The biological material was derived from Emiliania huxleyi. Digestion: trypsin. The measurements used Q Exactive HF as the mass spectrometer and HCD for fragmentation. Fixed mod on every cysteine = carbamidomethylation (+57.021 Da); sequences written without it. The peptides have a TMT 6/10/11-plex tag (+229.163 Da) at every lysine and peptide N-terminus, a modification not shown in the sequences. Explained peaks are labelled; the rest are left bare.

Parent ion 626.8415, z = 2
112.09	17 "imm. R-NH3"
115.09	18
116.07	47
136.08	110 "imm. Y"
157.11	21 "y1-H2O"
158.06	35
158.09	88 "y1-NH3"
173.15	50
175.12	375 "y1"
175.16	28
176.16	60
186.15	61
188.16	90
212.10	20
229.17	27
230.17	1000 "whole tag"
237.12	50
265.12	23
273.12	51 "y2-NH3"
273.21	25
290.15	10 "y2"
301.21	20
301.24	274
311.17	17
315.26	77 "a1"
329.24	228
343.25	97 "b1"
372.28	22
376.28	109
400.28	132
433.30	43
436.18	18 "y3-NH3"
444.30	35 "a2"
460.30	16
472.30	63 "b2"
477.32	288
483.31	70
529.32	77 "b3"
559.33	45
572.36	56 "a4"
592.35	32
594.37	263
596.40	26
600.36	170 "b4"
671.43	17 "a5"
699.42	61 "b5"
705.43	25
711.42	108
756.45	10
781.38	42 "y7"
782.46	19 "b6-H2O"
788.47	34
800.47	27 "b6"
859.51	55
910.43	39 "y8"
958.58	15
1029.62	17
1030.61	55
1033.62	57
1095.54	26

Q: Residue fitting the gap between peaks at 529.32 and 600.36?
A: Peak-to-peak difference 71.04; matches alanine (A), residue mass 71.04.

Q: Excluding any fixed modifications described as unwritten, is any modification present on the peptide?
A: None to report.

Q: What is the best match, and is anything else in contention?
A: LEGAVTYDR - very high, 99%

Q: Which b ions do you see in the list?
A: b1, b2, b3, b4, b5 and b6.